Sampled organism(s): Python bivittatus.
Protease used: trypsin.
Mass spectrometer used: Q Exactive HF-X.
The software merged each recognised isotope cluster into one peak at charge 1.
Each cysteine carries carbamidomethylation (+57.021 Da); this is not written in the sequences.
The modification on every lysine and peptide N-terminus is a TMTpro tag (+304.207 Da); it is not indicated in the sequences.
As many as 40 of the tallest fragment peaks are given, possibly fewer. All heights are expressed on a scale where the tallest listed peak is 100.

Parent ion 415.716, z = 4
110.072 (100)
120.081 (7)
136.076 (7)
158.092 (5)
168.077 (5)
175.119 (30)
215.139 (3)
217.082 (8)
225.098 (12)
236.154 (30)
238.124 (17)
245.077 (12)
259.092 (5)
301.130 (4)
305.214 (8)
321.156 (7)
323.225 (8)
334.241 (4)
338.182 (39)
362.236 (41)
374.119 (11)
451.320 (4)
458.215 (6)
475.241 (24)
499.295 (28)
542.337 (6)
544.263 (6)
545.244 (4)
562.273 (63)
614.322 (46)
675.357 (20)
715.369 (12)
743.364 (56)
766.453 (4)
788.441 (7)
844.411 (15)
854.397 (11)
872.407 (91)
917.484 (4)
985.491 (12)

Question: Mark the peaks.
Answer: 175.119 -> y(1), 338.182 -> y(2), 475.241 -> y(3), 238.124 -> y(3)++, 562.273 -> y(4), 675.357 -> y(5), 788.441 -> y(6), 917.484 -> y(7), 362.236 -> b(1), 499.295 -> b(2), 614.322 -> b(3), 743.364 -> b(4), 872.407 -> b(5), 985.491 -> b(6), 158.092 -> y(1)-NH3, 321.156 -> y(2)-NH3, 458.215 -> y(3)-NH3, 544.263 -> y(4)-H2O, 545.244 -> y(4)-NH3, 854.397 -> b(5)-H2O, 334.241 -> a(1), 715.369 -> a(4), 844.411 -> a(5), 217.082 -> internal DE-CO, 225.098 -> internal SH, 245.077 -> internal DE, 259.092 -> internal EE, 301.130 -> internal HY, 374.119 -> internal DEE, 110.072 -> H immonium, 136.076 -> Y immonium, 305.214 -> cleaved tag

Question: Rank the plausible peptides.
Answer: GHDEELLSHYR (99%)